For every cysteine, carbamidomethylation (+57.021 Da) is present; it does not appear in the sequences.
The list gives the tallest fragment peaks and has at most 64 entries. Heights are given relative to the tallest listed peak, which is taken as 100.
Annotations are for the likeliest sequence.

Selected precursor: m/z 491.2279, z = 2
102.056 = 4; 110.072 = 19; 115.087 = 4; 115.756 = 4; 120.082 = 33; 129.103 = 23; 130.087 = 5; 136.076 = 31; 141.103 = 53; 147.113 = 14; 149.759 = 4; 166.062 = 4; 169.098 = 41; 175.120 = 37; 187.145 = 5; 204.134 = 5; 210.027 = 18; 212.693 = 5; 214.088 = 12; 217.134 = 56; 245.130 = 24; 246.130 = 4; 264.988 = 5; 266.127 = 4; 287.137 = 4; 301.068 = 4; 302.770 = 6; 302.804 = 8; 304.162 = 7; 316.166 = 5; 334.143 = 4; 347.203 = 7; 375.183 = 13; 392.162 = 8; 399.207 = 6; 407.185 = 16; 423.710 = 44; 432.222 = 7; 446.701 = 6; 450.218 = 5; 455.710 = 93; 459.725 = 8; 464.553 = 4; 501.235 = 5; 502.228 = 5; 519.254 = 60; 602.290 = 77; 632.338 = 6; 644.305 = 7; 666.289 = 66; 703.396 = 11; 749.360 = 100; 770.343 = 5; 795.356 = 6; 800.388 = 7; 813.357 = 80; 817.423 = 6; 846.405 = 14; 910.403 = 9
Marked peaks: 175.120: y1 +R | 304.162: y2 +E | 432.222: y3 +Q | 519.254: y4 +S | 666.289: y5 +M[Oxidation] | 813.357: y6 +F | 407.185: y6^2+ | 910.403: y7 +P | 455.710: y7^2+ | 169.098: b2 +AP | 316.166: b3 +F | 287.137: y2-NH3 | 502.228: y4-NH3 | 602.290: y5-CH4SO | 749.360: y6-CH4SO | 795.356: y6-H2O | 375.183: y6-CH4SO^2+ | 423.710: y7-CH4SO^2+ | 446.701: y7-H2O^2+ | 399.207: b4-CH4SO | 141.103: a2 | 217.134: PF-CO internal | 245.130: PF internal | 392.162: PFM[Oxidation] internal | 102.056: immonium E | 120.082: immonium F
What it could be:
1. APFM[Oxidation]SQER: firm
Modifications: oxidation on M4
Chemical formula: C41H64N12O14S
Monoisotopic mass: 980.4386 Da
Precursor error: +2.7 ppm
Bond coverage: 7 of 7
Observed mass: 980.441 Da
Residues the ladder does not order: none

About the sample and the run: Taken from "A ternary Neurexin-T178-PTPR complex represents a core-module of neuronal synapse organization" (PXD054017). The study covers Mus musculus and Rattus norvegicus. The protease here was trypsin. Fragmented using HCD.